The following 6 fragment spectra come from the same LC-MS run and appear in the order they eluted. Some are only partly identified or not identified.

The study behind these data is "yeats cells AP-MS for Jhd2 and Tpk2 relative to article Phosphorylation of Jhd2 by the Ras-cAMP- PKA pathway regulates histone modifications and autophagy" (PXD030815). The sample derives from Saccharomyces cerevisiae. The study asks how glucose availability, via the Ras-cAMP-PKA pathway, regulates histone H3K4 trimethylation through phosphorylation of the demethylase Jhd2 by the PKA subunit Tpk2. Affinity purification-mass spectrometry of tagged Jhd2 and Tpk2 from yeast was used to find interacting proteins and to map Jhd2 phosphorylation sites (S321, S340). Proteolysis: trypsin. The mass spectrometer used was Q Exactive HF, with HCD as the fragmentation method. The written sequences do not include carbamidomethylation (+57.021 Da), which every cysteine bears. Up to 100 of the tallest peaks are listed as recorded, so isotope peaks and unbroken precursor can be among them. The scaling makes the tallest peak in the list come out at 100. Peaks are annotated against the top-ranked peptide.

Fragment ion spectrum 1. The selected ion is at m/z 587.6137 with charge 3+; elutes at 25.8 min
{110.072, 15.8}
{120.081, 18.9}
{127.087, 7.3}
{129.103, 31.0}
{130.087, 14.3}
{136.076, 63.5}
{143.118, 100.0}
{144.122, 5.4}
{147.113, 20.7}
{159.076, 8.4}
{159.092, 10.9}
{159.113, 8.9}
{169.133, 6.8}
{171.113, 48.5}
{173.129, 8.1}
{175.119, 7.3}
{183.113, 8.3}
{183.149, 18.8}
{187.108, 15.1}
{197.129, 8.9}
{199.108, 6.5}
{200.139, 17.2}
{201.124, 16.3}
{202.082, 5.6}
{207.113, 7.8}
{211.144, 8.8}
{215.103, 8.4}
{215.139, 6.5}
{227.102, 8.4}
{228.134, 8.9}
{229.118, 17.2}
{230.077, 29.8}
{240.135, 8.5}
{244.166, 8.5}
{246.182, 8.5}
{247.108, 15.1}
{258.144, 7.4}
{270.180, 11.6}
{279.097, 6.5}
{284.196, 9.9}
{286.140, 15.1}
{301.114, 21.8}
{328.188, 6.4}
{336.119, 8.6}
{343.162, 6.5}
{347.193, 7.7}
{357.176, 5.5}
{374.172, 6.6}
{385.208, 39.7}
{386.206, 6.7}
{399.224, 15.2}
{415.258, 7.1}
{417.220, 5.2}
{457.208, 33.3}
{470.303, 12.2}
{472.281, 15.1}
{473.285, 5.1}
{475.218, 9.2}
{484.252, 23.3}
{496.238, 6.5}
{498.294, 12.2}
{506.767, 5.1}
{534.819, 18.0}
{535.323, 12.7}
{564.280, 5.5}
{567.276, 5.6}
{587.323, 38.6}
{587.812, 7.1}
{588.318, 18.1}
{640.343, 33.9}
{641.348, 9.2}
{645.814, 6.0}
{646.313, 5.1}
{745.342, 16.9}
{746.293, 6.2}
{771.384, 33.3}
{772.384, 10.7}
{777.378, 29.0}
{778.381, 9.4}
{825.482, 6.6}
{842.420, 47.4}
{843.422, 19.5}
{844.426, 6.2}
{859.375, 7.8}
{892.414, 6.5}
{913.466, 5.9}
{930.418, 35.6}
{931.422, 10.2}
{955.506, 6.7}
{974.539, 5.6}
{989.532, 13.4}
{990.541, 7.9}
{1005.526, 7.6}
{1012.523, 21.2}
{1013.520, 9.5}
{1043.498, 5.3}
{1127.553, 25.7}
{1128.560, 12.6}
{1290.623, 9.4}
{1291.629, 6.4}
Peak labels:
147.113  y1
347.193  y3
484.252  y4
640.343  y6
771.384  y7
842.420  y8
955.506  y9
1012.523  y10
506.767  y10²⁺
1127.553  y11
564.280  y11²⁺
1290.623  y12
645.814  y12²⁺
171.113  b2
129.103  y1-H2O
130.087  y1-NH3
258.144  y2-H2O
143.118  a2
286.140  int. DGL
301.114  int. NDA
336.119  int. YDG
343.162  int. LND
357.176  int. DGLA
110.072  Imm-H
136.076  Imm-Y
144.122  a2 iso1
641.348  y6 iso1
646.313  y12²⁺ iso1
772.384  y7 iso1
843.422  y8 iso1
844.426  y8 iso2
1013.520  y10 iso1
1128.560  y11 iso1
1291.629  y12 iso1
Leading candidate: GLNDAYDGLAMGVHAEK (prob. 99%)

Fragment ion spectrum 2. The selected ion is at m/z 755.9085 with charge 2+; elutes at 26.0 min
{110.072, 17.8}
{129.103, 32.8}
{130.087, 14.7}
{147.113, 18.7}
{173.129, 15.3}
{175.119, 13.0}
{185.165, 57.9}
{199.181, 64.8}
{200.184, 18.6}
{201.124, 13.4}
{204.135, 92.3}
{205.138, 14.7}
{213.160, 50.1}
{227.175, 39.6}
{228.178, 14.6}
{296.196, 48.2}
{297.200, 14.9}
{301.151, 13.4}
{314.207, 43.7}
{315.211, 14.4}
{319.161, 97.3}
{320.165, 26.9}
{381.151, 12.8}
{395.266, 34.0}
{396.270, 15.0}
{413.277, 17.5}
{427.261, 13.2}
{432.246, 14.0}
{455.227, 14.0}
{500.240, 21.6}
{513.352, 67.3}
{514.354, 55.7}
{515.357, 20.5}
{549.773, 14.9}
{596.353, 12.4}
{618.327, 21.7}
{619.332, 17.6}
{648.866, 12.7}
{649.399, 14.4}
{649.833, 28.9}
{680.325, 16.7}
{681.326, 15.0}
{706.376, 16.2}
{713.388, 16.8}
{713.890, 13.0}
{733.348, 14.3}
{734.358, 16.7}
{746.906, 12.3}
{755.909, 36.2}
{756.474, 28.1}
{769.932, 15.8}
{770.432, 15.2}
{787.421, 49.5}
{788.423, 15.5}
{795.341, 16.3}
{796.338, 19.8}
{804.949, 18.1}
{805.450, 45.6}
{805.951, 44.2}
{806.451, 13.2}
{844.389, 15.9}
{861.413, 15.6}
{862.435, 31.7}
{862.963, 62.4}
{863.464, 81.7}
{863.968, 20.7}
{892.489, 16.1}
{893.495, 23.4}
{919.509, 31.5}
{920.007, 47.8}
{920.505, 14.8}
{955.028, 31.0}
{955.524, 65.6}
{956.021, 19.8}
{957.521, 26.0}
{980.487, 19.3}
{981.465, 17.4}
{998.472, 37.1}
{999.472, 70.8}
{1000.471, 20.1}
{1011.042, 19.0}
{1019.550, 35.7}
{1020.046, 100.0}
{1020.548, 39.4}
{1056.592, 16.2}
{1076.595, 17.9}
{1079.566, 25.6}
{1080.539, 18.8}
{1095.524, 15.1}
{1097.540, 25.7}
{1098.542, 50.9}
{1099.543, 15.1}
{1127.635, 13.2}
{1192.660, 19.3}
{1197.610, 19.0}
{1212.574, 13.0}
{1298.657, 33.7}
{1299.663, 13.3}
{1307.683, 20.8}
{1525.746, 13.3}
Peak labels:
147.113  y1
787.421  y7
957.521  y9
1056.592  y10
1127.635  y11
455.227  b6
129.103  y1-H2O
130.087  y1-NH3
706.376  b9-H2O
746.906  prec-H2O²⁺
755.909  prec²⁺
788.423  y7 iso1
Leading candidate: SPAGAAVGIPLSDVEK (prob. 45%); alternatively SPAGAAVGLPLSDVEK (prob. 45%)

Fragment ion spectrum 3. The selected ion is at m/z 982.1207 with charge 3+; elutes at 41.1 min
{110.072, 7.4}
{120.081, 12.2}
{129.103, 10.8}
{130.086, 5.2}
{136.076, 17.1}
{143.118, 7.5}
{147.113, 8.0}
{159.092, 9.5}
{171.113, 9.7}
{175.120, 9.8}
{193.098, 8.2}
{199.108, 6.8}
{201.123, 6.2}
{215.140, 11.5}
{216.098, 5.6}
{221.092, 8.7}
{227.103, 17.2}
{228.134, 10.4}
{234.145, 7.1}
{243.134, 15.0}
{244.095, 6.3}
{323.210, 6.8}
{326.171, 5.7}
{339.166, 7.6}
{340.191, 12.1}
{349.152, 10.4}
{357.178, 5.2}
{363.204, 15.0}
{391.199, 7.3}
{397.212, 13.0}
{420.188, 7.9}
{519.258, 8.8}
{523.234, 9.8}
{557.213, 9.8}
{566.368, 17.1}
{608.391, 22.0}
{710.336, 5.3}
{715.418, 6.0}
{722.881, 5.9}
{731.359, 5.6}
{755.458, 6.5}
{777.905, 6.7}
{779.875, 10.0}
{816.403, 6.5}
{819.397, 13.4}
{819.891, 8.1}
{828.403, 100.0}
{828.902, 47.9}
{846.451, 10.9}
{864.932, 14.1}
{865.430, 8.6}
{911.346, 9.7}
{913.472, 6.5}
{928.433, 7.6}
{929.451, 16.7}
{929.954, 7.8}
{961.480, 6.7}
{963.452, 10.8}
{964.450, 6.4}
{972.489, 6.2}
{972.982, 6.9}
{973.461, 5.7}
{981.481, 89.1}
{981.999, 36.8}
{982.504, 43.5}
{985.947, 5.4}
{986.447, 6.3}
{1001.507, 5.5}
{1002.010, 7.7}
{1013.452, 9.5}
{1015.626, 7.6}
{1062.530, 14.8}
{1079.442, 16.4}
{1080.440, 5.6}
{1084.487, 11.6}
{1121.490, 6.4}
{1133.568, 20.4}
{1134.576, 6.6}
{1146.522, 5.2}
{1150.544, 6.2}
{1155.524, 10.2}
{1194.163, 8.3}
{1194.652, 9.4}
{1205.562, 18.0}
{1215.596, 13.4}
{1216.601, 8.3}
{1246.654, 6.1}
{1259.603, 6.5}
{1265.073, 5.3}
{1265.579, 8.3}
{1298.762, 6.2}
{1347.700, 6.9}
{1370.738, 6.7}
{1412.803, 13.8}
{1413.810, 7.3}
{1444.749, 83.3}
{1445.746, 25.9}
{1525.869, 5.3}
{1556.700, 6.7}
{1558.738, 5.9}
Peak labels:
175.120  y1
710.336  y5
1013.452  y8
1084.487  y9
1155.524  y10
1556.700  y14
928.433  y16²⁺
985.947  y17²⁺
1265.073  y22²⁺
243.134  b2
326.171  b3-H2O
397.212  b4-H2O
215.140  a2
136.076  Imm-Y
159.092  Imm-W
986.447  y17²⁺ iso1
1265.579  y22²⁺ iso1
Leading candidate: LETASQETIDWLDASQAASTDEYKDR with an M+1 precursor (prob. 99%)

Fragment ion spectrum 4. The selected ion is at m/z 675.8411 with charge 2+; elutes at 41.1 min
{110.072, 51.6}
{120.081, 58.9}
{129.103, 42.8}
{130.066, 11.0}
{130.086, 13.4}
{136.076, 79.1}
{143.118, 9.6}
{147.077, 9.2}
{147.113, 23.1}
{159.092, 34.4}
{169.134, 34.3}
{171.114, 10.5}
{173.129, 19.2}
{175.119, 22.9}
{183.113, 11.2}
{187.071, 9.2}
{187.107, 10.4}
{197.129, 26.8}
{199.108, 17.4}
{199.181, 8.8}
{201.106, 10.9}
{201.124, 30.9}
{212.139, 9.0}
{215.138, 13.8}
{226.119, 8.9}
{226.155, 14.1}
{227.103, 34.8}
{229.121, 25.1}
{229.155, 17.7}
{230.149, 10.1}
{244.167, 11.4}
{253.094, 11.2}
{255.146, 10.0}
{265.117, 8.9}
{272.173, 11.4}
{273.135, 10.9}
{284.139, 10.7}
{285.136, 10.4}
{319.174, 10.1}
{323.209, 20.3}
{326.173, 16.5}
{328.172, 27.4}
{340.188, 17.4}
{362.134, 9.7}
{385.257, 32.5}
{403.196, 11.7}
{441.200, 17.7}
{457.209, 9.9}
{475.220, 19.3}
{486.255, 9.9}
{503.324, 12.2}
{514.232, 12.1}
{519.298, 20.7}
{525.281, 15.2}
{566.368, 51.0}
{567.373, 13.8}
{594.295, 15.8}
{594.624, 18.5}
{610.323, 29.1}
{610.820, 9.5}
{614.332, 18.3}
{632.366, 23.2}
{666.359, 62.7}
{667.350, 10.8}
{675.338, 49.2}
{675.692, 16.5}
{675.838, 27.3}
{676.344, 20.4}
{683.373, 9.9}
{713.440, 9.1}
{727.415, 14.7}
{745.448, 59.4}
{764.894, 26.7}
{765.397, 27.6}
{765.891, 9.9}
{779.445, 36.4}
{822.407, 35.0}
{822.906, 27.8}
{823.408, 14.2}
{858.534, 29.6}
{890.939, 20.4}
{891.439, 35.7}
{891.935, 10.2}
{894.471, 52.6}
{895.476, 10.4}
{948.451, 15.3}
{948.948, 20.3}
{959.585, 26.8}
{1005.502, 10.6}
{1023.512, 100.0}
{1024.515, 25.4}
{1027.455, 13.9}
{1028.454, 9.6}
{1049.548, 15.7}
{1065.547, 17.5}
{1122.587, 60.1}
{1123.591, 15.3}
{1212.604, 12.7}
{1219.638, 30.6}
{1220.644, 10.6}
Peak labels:
175.119  y1
319.174  y3
519.298  y5
666.359  y6
779.445  y7
894.471  y8
1023.512  y9
1122.587  y10
1219.638  y11
610.323  y11²⁺
328.172  b3
457.209  b4
1005.502  y9-H2O
201.106  a2
675.838  prec²⁺
326.173  int. PVE
441.200  int. PVED
120.081  Imm-F
610.820  y11²⁺ iso1
676.344  prec²⁺ iso1
895.476  y8 iso1
1024.515  y9 iso1
1123.591  y10 iso1
1220.644  y11 iso1
Leading candidate: MPVEDIFSISGR (prob. 99%)

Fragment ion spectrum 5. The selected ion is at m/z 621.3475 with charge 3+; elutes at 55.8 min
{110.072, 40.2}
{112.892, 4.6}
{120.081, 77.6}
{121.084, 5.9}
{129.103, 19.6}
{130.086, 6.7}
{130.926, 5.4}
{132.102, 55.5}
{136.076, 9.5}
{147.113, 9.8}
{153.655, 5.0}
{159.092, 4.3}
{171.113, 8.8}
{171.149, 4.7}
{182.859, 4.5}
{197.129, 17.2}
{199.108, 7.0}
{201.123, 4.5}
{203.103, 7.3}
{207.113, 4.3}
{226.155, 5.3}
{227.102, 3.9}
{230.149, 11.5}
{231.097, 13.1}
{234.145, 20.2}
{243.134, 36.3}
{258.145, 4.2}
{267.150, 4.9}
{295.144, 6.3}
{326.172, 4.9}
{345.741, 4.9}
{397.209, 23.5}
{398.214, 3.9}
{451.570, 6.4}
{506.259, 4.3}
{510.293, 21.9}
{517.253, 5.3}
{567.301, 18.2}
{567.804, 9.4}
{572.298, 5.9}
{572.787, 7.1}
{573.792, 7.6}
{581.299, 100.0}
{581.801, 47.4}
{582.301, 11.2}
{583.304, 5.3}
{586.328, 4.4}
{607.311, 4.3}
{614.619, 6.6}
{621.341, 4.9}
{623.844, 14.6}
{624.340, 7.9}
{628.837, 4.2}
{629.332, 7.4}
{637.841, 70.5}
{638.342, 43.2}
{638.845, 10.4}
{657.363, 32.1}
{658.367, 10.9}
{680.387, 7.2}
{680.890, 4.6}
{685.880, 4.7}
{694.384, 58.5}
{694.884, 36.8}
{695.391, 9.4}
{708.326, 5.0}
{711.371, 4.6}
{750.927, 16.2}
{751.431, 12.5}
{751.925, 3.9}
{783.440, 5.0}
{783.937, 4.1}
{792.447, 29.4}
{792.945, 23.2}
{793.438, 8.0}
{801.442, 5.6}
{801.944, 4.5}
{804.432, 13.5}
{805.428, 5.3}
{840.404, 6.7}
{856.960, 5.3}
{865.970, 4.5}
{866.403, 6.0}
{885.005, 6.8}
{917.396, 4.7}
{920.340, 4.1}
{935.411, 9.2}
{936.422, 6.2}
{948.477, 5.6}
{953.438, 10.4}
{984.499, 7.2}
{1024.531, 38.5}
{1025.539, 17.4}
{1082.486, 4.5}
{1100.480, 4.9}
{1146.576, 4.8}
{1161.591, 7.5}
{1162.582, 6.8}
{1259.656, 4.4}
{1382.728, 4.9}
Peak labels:
132.102  y1
226.155  b2
711.371  b6
840.404  b7
1024.531  b9
1161.591  b10
581.299  b10²⁺
637.841  b11²⁺
694.384  b12²⁺
750.927  b13²⁺
801.442  b14²⁺
865.970  b15²⁺
243.134  y2-H2O
572.298  b10-H2O²⁺
572.787  b10-NH3²⁺
628.837  b11-H2O²⁺
629.332  b11-NH3²⁺
792.447  b14-H2O²⁺
856.960  b15-H2O²⁺
199.108  int. PE-CO
203.103  int. TE-CO
227.102  int. PE
231.097  int. TE
326.172  int. PEV
110.072  Imm-H
581.801  b10²⁺ iso1
582.301  b10²⁺ iso2
638.342  b11²⁺ iso1
638.845  b11²⁺ iso2
694.884  b12²⁺ iso1
695.391  b12²⁺ iso2
751.431  b13²⁺ iso1
792.945  b14-H2O²⁺ iso1
801.944  b14²⁺ iso1
1025.539  b9 iso1
Leading candidate: KPEVEQELAHILLTEL (prob. 99%)

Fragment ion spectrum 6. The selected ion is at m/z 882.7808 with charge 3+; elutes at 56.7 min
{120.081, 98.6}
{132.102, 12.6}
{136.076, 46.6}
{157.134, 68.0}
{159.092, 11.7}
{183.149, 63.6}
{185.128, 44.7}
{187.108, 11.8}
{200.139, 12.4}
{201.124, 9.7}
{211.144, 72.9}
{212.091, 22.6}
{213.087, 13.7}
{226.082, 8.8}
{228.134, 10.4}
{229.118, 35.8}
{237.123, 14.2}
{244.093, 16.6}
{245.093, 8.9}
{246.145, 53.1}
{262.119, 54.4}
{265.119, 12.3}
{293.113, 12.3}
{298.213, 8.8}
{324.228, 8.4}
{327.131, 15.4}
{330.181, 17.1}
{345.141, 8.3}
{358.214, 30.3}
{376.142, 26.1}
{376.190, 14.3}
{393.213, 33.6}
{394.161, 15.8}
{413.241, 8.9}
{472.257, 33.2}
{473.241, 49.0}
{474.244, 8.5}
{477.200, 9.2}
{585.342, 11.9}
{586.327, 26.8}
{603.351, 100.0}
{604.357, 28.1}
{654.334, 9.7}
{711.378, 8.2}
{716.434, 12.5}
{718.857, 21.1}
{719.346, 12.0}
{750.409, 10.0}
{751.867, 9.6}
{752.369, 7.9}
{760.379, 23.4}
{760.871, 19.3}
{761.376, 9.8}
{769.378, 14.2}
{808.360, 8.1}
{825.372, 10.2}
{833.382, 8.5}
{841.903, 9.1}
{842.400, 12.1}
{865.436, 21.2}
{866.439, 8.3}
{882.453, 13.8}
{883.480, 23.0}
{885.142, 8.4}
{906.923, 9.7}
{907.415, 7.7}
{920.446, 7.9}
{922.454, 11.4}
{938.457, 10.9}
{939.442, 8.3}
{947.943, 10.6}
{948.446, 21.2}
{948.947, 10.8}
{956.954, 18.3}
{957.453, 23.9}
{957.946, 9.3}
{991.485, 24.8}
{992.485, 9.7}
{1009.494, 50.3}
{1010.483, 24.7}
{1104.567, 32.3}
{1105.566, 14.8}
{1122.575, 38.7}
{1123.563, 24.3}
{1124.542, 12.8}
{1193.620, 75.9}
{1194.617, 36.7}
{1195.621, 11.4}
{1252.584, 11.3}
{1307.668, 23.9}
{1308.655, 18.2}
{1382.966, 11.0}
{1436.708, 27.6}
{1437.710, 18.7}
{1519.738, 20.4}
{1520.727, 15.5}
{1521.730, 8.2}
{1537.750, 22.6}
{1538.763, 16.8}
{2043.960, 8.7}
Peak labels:
132.102  y1
246.145  y2
393.213  y3
603.351  y5
716.434  y6
185.128  b2
298.213  b3
413.241  b4
750.409  b7
865.436  b8
922.454  b9
1009.494  b10
1122.575  b11
1193.620  b12
1307.668  b13
654.334  b13²⁺
1436.708  b14
718.857  b14²⁺
1537.750  b15
769.378  b15²⁺
2043.960  b19
228.134  y2-H2O
229.118  y2-NH3
376.190  y3-NH3
586.327  y5-NH3
991.485  b10-H2O
1104.567  b11-H2O
1519.738  b15-H2O
760.379  b15-H2O²⁺
760.871  b15-NH3²⁺
841.903  b16-H2O²⁺
842.400  b16-NH3²⁺
906.923  b17-NH3²⁺
956.954  b18-H2O²⁺
957.453  b18-NH3²⁺
157.134  a2
183.149  int. LP-CO
201.124  int. SI
211.144  int. LP
226.082  int. NE-H2O
237.123  int. TY-CO
244.093  int. NE
262.119  int. FN
265.119  int. TY
293.113  int. YE
324.228  int. LPI
327.131  int. NET-H2O
345.141  int. NET
358.214  int. PIF
394.161  int. ETY
472.257  int. PIFN
120.081  Imm-F
136.076  Imm-Y
604.357  y5 iso1
761.376  b15-NH3²⁺ iso1
866.439  b8 iso1
957.946  b18-NH3²⁺ iso1
992.485  b10-H2O iso1
1105.566  b11-H2O iso1
1194.617  b12 iso1
1195.621  b12 iso2
1437.710  b14 iso1
1538.763  b15 iso1
Leading candidate: AILDSIHDGSLANETYETLPIFNL (prob. 99%)